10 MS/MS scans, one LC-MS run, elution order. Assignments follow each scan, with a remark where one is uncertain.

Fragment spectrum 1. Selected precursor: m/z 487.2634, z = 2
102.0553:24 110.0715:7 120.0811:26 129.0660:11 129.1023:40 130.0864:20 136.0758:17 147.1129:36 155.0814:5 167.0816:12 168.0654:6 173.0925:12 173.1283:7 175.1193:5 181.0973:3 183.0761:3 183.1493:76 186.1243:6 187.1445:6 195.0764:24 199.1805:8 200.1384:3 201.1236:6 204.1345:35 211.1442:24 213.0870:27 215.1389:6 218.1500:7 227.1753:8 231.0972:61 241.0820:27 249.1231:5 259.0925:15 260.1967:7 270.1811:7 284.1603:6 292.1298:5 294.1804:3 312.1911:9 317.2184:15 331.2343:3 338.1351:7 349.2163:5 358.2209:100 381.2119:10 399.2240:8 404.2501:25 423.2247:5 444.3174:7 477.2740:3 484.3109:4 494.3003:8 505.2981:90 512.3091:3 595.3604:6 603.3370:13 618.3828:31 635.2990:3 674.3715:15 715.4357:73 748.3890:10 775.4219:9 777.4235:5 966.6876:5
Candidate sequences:
- EEPITSLGK [99%]
Peak labels:
102.0553 24 a1
110.0715 7 ?
120.0811 26 ?
129.0660 11 ?
129.1023 40 y1-18
130.0864 20 y1-17
136.0758 17 ?
147.1129 36 y1
155.0814 5 ?
167.0816 12 ?
168.0654 6 ?
173.0925 12 ?
173.1283 7 int SL-28
175.1193 5 ?
181.0973 3 ?
183.0761 3 ?
183.1493 76 int PI-28
186.1243 6 y2-18
187.1445 6 int IT-28
195.0764 24 ?
199.1805 8 ?
200.1384 3 ?
201.1236 6 int SL
204.1345 35 y2
211.1442 24 int PI
213.0870 27 ?
215.1389 6 int IT
218.1500 7 ?
227.1753 8 ?
231.0972 61 a2
241.0820 27 b2-18
249.1231 5 ?
259.0925 15 b2
260.1967 7 ?
270.1811 7 ?
284.1603 6 ?
292.1298 5 ?
294.1804 3 int PIT-18
312.1911 9 int PIT
317.2184 15 y3
331.2343 3 ?
338.1351 7 b3-18
349.2163 5 y7-18^2
358.2209 100 y7^2
381.2119 10 ?
399.2240 8 int PITS
404.2501 25 y4
423.2247 5 ?
444.3174 7 ?
477.2740 3 ?
484.3109 4 ?
494.3003 8 ?
505.2981 90 y5
512.3091 3 int PITSL
595.3604 6 ?
603.3370 13 ?
618.3828 31 y6
635.2990 3 ?
674.3715 15 ?
715.4357 73 y7
748.3890 10 ?
775.4219 9 ?
777.4235 5 ?
966.6876 5 ?

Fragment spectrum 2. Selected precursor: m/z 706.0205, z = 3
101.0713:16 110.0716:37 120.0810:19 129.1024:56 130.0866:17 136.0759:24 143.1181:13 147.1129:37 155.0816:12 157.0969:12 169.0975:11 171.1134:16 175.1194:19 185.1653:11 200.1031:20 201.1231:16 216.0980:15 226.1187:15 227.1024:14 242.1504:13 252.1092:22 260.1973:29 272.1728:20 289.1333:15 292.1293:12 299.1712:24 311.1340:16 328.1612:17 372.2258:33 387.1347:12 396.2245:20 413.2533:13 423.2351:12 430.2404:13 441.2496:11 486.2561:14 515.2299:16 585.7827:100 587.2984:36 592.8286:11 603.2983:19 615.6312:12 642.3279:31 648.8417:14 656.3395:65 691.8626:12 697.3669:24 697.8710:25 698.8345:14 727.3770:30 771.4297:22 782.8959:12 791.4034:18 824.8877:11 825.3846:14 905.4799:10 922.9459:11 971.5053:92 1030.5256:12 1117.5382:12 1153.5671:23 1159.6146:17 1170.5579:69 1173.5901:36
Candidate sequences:
- VGTNYQAVIPEC(+57.02)KPESPAR [99%]
Peak labels:
101.0713 16 imm. Q
110.0716 37 ?
120.0810 19 ?
129.1024 56 a2
130.0866 17 ?
136.0759 24 imm. Y
143.1181 13 ?
147.1129 37 ?
155.0816 12 ?
157.0969 12 b2
169.0975 11 ?
171.1134 16 ?
175.1194 19 y1
185.1653 11 ?
200.1031 20 ?
201.1231 16 ?
216.0980 15 ?
226.1187 15 ?
227.1024 14 ?
242.1504 13 ?
252.1092 22 ?
260.1973 29 ?
272.1728 20 ?
289.1333 15 ?
292.1293 12 ?
299.1712 24 int QAV
311.1340 16 ?
328.1612 17 ?
372.2258 33 ?
387.1347 12 int PEC(+57.02)
396.2245 20 ?
413.2533 13 ?
423.2351 12 ?
430.2404 13 y4
441.2496 11 ?
486.2561 14 ?
515.2299 16 int PEC(+57.02)K
585.7827 100 y10^2
587.2984 36 ?
592.8286 11 ?
603.2983 19 ?
615.6312 12 ?
642.3279 31 y11^2
648.8417 14 ?
656.3395 65 y6
691.8626 12 y12^2
697.3669 24 ?
697.8710 25 ?
698.8345 14 ?
727.3770 30 y13^2
771.4297 22 ?
782.8959 12 y14-17^2
791.4034 18 y14^2
824.8877 11 ?
825.3846 14 ?
905.4799 10 ?
922.9459 11 ?
971.5053 92 ?
1030.5256 12 ?
1117.5382 12 ?
1153.5671 23 ?
1159.6146 17 ?
1170.5579 69 y10
1173.5901 36 ?

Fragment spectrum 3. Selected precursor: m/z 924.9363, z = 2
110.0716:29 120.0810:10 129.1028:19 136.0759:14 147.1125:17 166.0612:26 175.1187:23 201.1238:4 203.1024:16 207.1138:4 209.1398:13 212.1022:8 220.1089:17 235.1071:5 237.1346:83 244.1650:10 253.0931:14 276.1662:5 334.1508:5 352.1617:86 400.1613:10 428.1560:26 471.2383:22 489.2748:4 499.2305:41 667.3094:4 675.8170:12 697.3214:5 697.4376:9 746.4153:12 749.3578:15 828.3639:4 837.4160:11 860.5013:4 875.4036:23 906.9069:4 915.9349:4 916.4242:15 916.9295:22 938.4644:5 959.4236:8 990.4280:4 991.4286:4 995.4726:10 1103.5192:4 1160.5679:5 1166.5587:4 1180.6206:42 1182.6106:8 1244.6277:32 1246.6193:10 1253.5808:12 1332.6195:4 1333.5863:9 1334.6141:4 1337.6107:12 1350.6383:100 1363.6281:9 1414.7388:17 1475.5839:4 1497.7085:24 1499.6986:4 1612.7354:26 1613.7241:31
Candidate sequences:
- VHDFPSGNGTGGSFSLNR [99%]
Peak labels:
110.0716 29 imm. H
120.0810 10 imm. F
129.1028 19 ?
136.0759 14 ?
147.1125 17 ?
166.0612 26 ?
175.1187 23 y1
201.1238 4 int SL
203.1024 16 ?
207.1138 4 int SF-28
209.1398 13 a2
212.1022 8 ?
220.1089 17 ?
235.1071 5 int SF
237.1346 83 b2
244.1650 10 ?
253.0931 14 int HD
276.1662 5 ?
334.1508 5 b3-18
352.1617 86 b3
400.1613 10 int HDF
428.1560 26 ?
471.2383 22 a4
489.2748 4 y4
499.2305 41 b4
667.3094 4 y14-17^2
675.8170 12 y14^2
697.3214 5 ?
697.4376 9 ?
746.4153 12 ?
749.3578 15 y15^2
828.3639 4 ?
837.4160 11 y8
860.5013 4 ?
875.4036 23 y17^2
906.9069 4 ?
915.9349 4 parent-18^2
916.4242 15 parent-17^2
916.9295 22 parent-17^2 isotope
938.4644 5 y9
959.4236 8 ?
990.4280 4 ?
991.4286 4 ?
995.4726 10 y10
1103.5192 4 ?
1160.5679 5 ?
1166.5587 4 y12
1180.6206 42 ?
1182.6106 8 ?
1244.6277 32 ?
1246.6193 10 ?
1253.5808 12 y13
1332.6195 4 y14-18
1333.5863 9 ?
1334.6141 4 ?
1337.6107 12 ?
1350.6383 100 y14
1363.6281 9 ?
1414.7388 17 ?
1475.5839 4 ?
1497.7085 24 y15
1499.6986 4 ?
1612.7354 26 y16
1613.7241 31 ?

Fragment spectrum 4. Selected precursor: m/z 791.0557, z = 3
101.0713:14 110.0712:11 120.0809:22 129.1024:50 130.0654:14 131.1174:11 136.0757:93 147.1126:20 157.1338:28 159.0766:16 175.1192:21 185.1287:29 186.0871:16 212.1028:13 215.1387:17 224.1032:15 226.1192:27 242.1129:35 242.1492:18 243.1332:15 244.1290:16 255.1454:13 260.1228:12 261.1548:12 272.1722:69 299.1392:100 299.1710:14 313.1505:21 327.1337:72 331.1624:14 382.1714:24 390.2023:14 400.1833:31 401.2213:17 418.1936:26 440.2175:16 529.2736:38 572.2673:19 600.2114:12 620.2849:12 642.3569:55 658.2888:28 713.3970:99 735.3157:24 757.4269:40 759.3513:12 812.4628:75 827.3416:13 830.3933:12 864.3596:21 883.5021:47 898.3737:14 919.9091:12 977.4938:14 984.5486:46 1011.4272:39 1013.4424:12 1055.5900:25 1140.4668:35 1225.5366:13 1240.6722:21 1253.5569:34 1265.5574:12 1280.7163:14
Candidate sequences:
- ASTASPC(+57.02)NNNINAATAVALQEPR via the M+1 peak [90%]
Peak labels:
101.0713 14 imm. Q
110.0712 11 ?
120.0809 22 ?
129.1024 50 ?
130.0654 14 ?
131.1174 11 ?
136.0757 93 ?
147.1126 20 ?
157.1338 28 ?
159.0766 16 b2
175.1192 21 y1
185.1287 29 ?
186.0871 16 ?
212.1028 13 ?
215.1387 17 ?
224.1032 15 ?
226.1192 27 int AAT-18
242.1129 35 b3-18
242.1492 18 int AVA
243.1332 15 ?
244.1290 16 int AAT
255.1454 13 y2-17
260.1228 12 b3
261.1548 12 ?
272.1722 69 y2
299.1392 100 ?
299.1710 14 int INA
313.1505 21 b4-18
327.1337 72 ?
331.1624 14 b4
382.1714 24 ?
390.2023 14 ?
400.1833 31 b5-18
401.2213 17 ?
418.1936 26 b5
440.2175 16 ?
529.2736 38 y4
572.2673 19 ?
600.2114 12 ?
620.2849 12 ?
642.3569 55 y5
658.2888 28 ?
713.3970 99 y6
735.3157 24 ?
757.4269 40 ?
759.3513 12 ?
812.4628 75 y7
827.3416 13 ?
830.3933 12 ?
864.3596 21 ?
883.5021 47 y8
898.3737 14 ?
919.9091 12 ?
977.4938 14 ?
984.5486 46 y9
1011.4272 39 ?
1013.4424 12 ?
1055.5900 25 y10
1140.4668 35 ?
1225.5366 13 ?
1240.6722 21 y12
1253.5569 34 ?
1265.5574 12 ?
1280.7163 14 ?
Apparently also in the isolation window: YYLEFEDTEENK, charge 2, m/z 790.34; its peaks: y1 147.1126, y2 261.1548, b2 327.1337, b3 440.2175, y5 620.2849, y6 735.3157, y7 864.3596, y8 1011.4272, y9 1140.4668, y10 1253.5569

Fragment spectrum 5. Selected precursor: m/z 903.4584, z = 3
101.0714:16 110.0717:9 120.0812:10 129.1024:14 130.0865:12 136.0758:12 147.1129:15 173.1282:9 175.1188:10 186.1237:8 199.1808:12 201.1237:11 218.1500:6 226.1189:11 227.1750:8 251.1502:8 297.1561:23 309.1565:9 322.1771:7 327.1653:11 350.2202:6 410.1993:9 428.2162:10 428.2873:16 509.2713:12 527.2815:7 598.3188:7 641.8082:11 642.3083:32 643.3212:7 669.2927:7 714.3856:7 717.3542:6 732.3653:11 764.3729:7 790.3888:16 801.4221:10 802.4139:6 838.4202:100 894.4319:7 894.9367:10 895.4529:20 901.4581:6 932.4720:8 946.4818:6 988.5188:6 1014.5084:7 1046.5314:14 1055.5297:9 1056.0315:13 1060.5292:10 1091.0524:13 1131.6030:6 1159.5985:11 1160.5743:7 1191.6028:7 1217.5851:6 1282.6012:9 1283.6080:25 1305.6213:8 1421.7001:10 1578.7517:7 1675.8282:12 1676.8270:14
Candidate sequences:
- TPQTVAGYTIPPGHQVC(+57.02)VSPTVNQR via the M+1 peak [85%]
- none of these [15%]
Peak labels:
101.0714 16 imm. Q
110.0717 9 imm. H
120.0812 10 ?
129.1024 14 ?
130.0865 12 ?
136.0758 12 imm. Y
147.1129 15 ?
173.1282 9 int TV-28
175.1188 10 y1
186.1237 8 ?
199.1808 12 ?
201.1237 11 int TV
218.1500 6 ?
226.1189 11 int PQ
227.1750 8 ?
251.1502 8 ?
297.1561 23 ?
309.1565 9 b3-18
322.1771 7 ?
327.1653 11 b3
350.2202 6 ?
410.1993 9 b4-18
428.2162 10 b4
428.2873 16 ?
509.2713 12 b5-18
527.2815 7 b5
598.3188 7 b6
641.8082 11 ?
642.3083 32 ?
643.3212 7 ?
669.2927 7 ?
714.3856 7 y6
717.3542 6 ?
732.3653 11 y13-18^2
764.3729 7 ?
790.3888 16 ?
801.4221 10 y7
802.4139 6 ?
838.4202 100 y15^2
894.4319 7 ?
894.9367 10 ?
895.4529 20 b17-18^2
901.4581 6 ?
932.4720 8 ?
946.4818 6 ?
988.5188 6 ?
1014.5084 7 b10-18
1046.5314 14 y19-18^2
1055.5297 9 y19^2
1056.0315 13 y19^2 isotope
1060.5292 10 y9
1091.0524 13 y20^2
1131.6030 6 ?
1159.5985 11 y10
1160.5743 7 ?
1191.6028 7 ?
1217.5851 6 ?
1282.6012 9 ?
1283.6080 25 ?
1305.6213 8 ?
1421.7001 10 ?
1578.7517 7 ?
1675.8282 12 y15
1676.8270 14 y15 isotope

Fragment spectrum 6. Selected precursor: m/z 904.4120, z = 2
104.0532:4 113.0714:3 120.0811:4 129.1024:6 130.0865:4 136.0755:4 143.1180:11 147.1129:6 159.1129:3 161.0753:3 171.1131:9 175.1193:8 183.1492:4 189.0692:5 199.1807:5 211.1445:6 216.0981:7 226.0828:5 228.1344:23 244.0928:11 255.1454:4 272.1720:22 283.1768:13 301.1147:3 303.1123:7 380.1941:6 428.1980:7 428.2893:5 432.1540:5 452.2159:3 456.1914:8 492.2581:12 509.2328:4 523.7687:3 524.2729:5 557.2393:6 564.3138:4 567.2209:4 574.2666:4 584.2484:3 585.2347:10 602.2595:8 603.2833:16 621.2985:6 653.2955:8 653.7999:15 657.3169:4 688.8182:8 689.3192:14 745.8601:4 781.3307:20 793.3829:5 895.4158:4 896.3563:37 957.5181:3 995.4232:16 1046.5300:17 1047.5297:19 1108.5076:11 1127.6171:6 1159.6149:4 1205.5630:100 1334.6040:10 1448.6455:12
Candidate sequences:
- GIGMNEPLVDC(+57.02)EGYPR via the M+1 peak [90%]
Peak labels:
104.0532 4 imm. M
113.0714 3 ?
120.0811 4 ?
129.1024 6 ?
130.0865 4 ?
136.0755 4 imm. Y
143.1180 11 a2
147.1129 6 ?
159.1129 3 ?
161.0753 3 int GM-28
171.1131 9 b2
175.1193 8 y1
183.1492 4 int PL-28
189.0692 5 int GM
199.1807 5 ?
211.1445 6 int PL
216.0981 7 int NE-28
226.0828 5 int NE-18
228.1344 23 b3
244.0928 11 int NE
255.1454 4 y2-17
272.1720 22 y2
283.1768 13 ?
301.1147 3 ?
303.1123 7 int GMN
380.1941 6 ?
428.1980 7 ?
428.2893 5 ?
432.1540 5 int GMNE
452.2159 3 ?
456.1914 8 b5-17
492.2581 12 y4
509.2328 4 ?
523.7687 3 ?
524.2729 5 ?
557.2393 6 ?
564.3138 4 ?
567.2209 4 ?
574.2666 4 a6
584.2484 3 b6-18
585.2347 10 b6-17
602.2595 8 b6
603.2833 16 y10^2
621.2985 6 y5
653.2955 8 ?
653.7999 15 ?
657.3169 4 ?
688.8182 8 ?
689.3192 14 ?
745.8601 4 ?
781.3307 20 y6
793.3829 5 ?
895.4158 4 ?
896.3563 37 y7
957.5181 3 ?
995.4232 16 y8
1046.5300 17 ?
1047.5297 19 ?
1108.5076 11 y9
1127.6171 6 ?
1159.6149 4 ?
1205.5630 100 y10
1334.6040 10 y11
1448.6455 12 y12

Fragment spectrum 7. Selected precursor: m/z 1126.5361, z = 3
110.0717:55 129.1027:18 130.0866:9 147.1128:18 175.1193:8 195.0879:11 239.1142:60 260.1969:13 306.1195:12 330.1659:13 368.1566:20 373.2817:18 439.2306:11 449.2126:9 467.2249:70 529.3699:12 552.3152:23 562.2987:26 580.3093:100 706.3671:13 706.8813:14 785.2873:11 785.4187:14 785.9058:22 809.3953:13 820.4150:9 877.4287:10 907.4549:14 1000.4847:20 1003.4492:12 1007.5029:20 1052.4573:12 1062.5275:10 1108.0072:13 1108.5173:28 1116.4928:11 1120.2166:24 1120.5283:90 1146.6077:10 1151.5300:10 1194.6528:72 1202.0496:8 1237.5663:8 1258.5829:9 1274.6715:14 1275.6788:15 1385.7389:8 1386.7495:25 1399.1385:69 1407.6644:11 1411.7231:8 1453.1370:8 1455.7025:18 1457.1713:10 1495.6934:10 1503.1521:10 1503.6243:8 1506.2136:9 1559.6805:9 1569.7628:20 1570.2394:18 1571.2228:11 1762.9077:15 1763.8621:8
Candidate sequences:
- HTEVLPAEEEN(+0.98)DSLGADGTHGAGAMESAAGVLIK [75%]
- HTEVLPAEEENDSLGADGTHGAGAMESAAGVLIK via the M+1 peak [15%]
The 1 Da shift has two readings: isotope or deamidation.
Peak labels (best match):
110.0717 55 imm. H
129.1027 18 y1-18
130.0866 9 y1-17
147.1128 18 y1
175.1193 8 ?
195.0879 11 int HG
239.1142 60 b2
260.1969 13 y2
306.1195 12 ?
330.1659 13 int TEV
368.1566 20 b3
373.2817 18 y3
439.2306 11 b8^2
449.2126 9 b4-18
467.2249 70 b4
529.3699 12 y5
552.3152 23 a5
562.2987 26 b5-18
580.3093 100 b5
706.3671 13 y15^2
706.8813 14 ?
785.2873 11 ?
785.4187 14 y17^2
785.9058 22 ?
809.3953 13 ?
820.4150 9 ?
877.4287 10 b8
907.4549 14 ?
1000.4847 20 ?
1003.4492 12 ?
1007.5029 20 ?
1052.4573 12 b20^2
1062.5275 10 ?
1108.0072 13 ?
1108.5173 28 ?
1116.4928 11 b22^2
1120.2166 24 ?
1120.5283 90 parent-18^3
1146.6077 10 y12
1151.5300 10 ?
1194.6528 72 ?
1202.0496 8 ?
1237.5663 8 ?
1258.5829 9 ?
1274.6715 14 y14
1275.6788 15 y14 isotope
1385.7389 8 ?
1386.7495 25 ?
1399.1385 69 ?
1407.6644 11 ?
1411.7231 8 y15
1453.1370 8 ?
1455.7025 18 ?
1457.1713 10 ?
1495.6934 10 ?
1503.1521 10 b31^2
1503.6243 8 ?
1506.2136 9 ?
1559.6805 9 b32^2
1569.7628 20 ?
1570.2394 18 y32^2
1571.2228 11 ?
1762.9077 15 ?
1763.8621 8 ?

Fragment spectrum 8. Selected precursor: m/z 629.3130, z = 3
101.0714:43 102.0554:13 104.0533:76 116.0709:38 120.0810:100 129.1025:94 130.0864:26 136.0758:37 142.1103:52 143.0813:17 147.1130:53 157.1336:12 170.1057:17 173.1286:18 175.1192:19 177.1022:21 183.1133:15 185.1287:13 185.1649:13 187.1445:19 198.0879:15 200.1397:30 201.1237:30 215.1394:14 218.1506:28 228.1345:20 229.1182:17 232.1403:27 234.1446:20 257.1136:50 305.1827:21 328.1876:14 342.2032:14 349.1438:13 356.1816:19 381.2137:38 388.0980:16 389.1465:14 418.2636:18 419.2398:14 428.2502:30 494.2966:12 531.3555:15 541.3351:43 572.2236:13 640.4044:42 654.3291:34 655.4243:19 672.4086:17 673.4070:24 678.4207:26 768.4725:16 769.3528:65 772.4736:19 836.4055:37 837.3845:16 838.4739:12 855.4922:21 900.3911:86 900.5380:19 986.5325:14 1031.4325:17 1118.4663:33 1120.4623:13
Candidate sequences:
- AKLDLVQSMMDC(+57.02)LYAK [99%]
Peak labels:
101.0714 43 imm. Q
102.0554 13 ?
104.0533 76 imm. M
116.0709 38 ?
120.0810 100 ?
129.1025 94 y1-18
130.0864 26 y1-17
136.0758 37 imm. Y
142.1103 52 ?
143.0813 17 ?
147.1130 53 y1
157.1336 12 ?
170.1057 17 ?
173.1286 18 ?
175.1192 19 ?
177.1022 21 ?
183.1133 15 b2-17
185.1287 13 ?
185.1649 13 ?
187.1445 19 ?
198.0879 15 ?
200.1397 30 b2
201.1237 30 y2-17
215.1394 14 ?
218.1506 28 y2
228.1345 20 int VQ
229.1182 17 int LD
232.1403 27 ?
234.1446 20 ?
257.1136 50 ?
305.1827 21 ?
328.1876 14 int DLV
342.2032 14 int LDL
349.1438 13 ?
356.1816 19 ?
381.2137 38 y3
388.0980 16 ?
389.1465 14 int DC(+57.02)L
418.2636 18 ?
419.2398 14 b8-18^2
428.2502 30 b4
494.2966 12 y4
531.3555 15 ?
541.3351 43 b5
572.2236 13 ?
640.4044 42 b6
654.3291 34 y5
655.4243 19 ?
672.4086 17 ?
673.4070 24 ?
678.4207 26 ?
768.4725 16 ?
769.3528 65 y6
772.4736 19 ?
836.4055 37 ?
837.3845 16 ?
838.4739 12 b8-17
855.4922 21 b8
900.3911 86 y7
900.5380 19 ?
986.5325 14 b9
1031.4325 17 y8
1118.4663 33 y9
1120.4623 13 ?

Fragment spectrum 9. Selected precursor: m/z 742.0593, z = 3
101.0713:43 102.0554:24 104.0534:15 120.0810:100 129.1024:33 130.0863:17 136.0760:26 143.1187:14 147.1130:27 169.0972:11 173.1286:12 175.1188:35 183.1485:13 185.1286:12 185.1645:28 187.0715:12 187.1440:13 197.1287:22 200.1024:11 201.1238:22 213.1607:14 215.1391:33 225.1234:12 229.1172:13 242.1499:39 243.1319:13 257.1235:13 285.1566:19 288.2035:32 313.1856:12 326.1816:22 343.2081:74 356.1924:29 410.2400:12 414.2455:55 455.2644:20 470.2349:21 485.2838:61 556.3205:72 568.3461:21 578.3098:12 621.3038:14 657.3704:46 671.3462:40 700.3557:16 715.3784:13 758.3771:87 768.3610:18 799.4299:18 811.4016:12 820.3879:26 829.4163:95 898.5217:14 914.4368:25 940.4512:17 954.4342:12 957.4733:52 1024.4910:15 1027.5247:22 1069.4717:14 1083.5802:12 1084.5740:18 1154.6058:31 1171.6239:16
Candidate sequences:
- VGQAVLDTLEGALQASDAAAPAR [99%]
Peak labels:
101.0713 43 imm. Q
102.0554 24 imm. E
104.0534 15 ?
120.0810 100 ?
129.1024 33 a2
130.0863 17 ?
136.0760 26 ?
143.1187 14 ?
147.1130 27 ?
169.0972 11 int AP
173.1286 12 ?
175.1188 35 y1
183.1485 13 ?
185.1286 12 int AL
185.1645 28 int VL-28
187.0715 12 int EG
187.1440 13 int TL-28
197.1287 22 int TL-18
200.1024 11 int QA
201.1238 22 int LD-28
213.1607 14 int VL
215.1391 33 int TL
225.1234 12 int LE-18
229.1172 13 int LD
242.1499 39 int LQ
243.1319 13 int LE
257.1235 13 int GQA
285.1566 19 b3
288.2035 32 ?
313.1856 12 int ALQ
326.1816 22 y3-17
343.2081 74 y3
356.1924 29 b4
410.2400 12 ?
414.2455 55 y4
455.2644 20 b5
470.2349 21 y10-18^2
485.2838 61 y5
556.3205 72 y6
568.3461 21 b6
578.3098 12 ?
621.3038 14 ?
657.3704 46 ?
671.3462 40 y7
700.3557 16 ?
715.3784 13 ?
758.3771 87 y8
768.3610 18 ?
799.4299 18 ?
811.4016 12 y9-18
820.3879 26 ?
829.4163 95 y9
898.5217 14 ?
914.4368 25 ?
940.4512 17 y10-17
954.4342 12 ?
957.4733 52 y10
1024.4910 15 ?
1027.5247 22 ?
1069.4717 14 ?
1083.5802 12 ?
1084.5740 18 ?
1154.6058 31 b12
1171.6239 16 ?

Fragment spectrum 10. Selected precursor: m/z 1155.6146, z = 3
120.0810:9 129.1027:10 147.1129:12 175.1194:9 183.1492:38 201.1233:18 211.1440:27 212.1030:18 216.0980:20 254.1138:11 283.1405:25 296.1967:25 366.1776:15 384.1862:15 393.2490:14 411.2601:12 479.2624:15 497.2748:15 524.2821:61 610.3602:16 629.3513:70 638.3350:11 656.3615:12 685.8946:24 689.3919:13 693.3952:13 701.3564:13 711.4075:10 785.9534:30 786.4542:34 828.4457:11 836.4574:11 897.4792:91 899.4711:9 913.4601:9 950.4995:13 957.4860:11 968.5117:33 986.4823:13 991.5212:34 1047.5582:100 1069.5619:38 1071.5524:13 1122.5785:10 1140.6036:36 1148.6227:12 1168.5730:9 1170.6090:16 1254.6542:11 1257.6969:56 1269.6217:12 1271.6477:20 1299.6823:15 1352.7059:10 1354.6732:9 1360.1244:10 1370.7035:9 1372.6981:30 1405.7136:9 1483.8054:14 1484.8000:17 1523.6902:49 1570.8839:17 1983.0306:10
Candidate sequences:
- IAPSSSITAENVSILPGQTLLTMATAPVTGTTGHK [90%]
Peak labels:
120.0810 9 ?
129.1027 10 y1-18
147.1129 12 y1
175.1194 9 ?
183.1492 38 ?
201.1233 18 ?
211.1440 27 ?
212.1030 18 ?
216.0980 20 ?
254.1138 11 ?
283.1405 25 int PGQ
296.1967 25 ?
366.1776 15 ?
384.1862 15 int PGQT
393.2490 14 ?
411.2601 12 int SILP
479.2624 15 ?
497.2748 15 int PGQTL
524.2821 61 ?
610.3602 16 int PGQTLL
629.3513 70 ?
638.3350 11 ?
656.3615 12 b7
685.8946 24 ?
689.3919 13 ?
693.3952 13 ?
701.3564 13 y7
711.4075 10 ?
785.9534 30 ?
786.4542 34 ?
828.4457 11 b9
836.4574 11 ?
897.4792 91 y9
899.4711 9 ?
913.4601 9 ?
950.4995 13 y10-18
957.4860 11 b10
968.5117 33 y10
986.4823 13 ?
991.5212 34 y20^2
1047.5582 100 ?
1069.5619 38 y11
1071.5524 13 b11
1122.5785 10 y12-18
1140.6036 36 y12
1148.6227 12 ?
1168.5730 9 ?
1170.6090 16 b12
1254.6542 11 y25^2
1257.6969 56 ?
1269.6217 12 ?
1271.6477 20 y13
1299.6823 15 ?
1352.7059 10 b14-18
1354.6732 9 y14-18
1360.1244 10 ?
1370.7035 9 b14
1372.6981 30 y14
1405.7136 9 ?
1483.8054 14 b15
1484.8000 17 b15 isotope
1523.6902 49 ?
1570.8839 17 ?
1983.0306 10 ?

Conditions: The sample originates from Homo sapiens. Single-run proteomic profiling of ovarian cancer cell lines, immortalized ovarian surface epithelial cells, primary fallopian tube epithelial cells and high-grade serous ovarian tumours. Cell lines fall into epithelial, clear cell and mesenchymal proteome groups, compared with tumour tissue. Recorded for this sample: material: cell line; strain: A2780CP70. For digestion, trypsin was used. Fragmentation by HCD.